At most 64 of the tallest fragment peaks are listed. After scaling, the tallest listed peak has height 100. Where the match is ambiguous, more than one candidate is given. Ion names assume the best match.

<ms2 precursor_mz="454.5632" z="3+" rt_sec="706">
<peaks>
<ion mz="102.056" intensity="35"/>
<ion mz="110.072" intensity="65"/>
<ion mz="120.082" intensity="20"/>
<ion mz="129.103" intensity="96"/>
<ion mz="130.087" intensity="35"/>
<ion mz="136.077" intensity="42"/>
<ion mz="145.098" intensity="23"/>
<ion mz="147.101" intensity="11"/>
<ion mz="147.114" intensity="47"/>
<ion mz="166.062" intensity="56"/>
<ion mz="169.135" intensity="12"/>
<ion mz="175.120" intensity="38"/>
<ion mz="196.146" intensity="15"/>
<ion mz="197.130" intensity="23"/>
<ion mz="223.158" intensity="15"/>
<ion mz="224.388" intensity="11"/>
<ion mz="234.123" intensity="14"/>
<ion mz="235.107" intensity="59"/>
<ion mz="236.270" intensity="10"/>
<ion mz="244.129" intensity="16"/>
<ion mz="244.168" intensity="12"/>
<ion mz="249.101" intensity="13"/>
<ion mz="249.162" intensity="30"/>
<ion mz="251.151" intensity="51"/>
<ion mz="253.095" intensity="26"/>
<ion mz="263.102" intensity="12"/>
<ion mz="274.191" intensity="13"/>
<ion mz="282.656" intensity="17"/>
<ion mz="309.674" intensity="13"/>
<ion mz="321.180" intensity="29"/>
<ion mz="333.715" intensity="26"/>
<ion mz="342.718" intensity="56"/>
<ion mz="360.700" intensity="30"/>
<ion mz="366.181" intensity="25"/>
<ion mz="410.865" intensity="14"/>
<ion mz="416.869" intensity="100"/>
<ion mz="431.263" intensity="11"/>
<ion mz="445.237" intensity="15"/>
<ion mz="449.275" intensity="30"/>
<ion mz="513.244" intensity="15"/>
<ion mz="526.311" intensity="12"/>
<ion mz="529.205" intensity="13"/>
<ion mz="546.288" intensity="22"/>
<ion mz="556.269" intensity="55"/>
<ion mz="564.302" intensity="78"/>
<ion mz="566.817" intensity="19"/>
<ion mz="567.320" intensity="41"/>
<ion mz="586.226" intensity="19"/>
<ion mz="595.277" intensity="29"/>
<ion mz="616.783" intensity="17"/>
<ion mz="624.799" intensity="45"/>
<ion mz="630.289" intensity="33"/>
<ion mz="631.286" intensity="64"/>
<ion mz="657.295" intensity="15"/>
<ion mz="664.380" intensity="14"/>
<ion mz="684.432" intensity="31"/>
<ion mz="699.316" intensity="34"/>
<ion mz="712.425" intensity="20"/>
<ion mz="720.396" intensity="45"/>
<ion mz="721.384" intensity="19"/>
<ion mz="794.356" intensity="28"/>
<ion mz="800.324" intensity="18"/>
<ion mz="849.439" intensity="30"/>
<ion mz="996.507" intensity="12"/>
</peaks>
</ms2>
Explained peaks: immonium E = 102.056; immonium H = 110.072; immonium F = 120.082; y1-H2O = 129.103; y1-NH3 = 130.087; y1 = 147.114; a2 = 223.158; b2 = 251.151; y5^2 = 282.656; y3 = 321.180; y7^2 = 360.700; b3 = 366.181; y11^3 = 416.869; y4-H2O = 431.263; y4 = 449.275; b4 = 513.244; internal HDFE = 529.205; y5-H2O = 546.288; y10^2 = 556.269; y5 = 564.302; y11^2 = 624.799; b6 = 699.316; y7 = 720.396; y8 = 849.439; y9 = 996.507
Interpretation: IHDFEGVDKSSK [confident, 99%]
Modified residues: none; Chemical formula: C59H92N16O21; Neutral mass: 1360.668 Da

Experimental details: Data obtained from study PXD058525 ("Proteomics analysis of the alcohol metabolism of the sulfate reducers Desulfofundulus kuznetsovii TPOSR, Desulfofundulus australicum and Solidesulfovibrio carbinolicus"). Sample conditions: material: cells; genotype: wild type; treatment: electron donor: methanol; dose: 20 mM; medium: sulfate basal medium with cobalt and vitamin B12; time: mid-exponential phase. The proteins underwent trypsin digestion. The measurements used Orbitrap Exploris 480 as the mass spectrometer and HCD for fragmentation.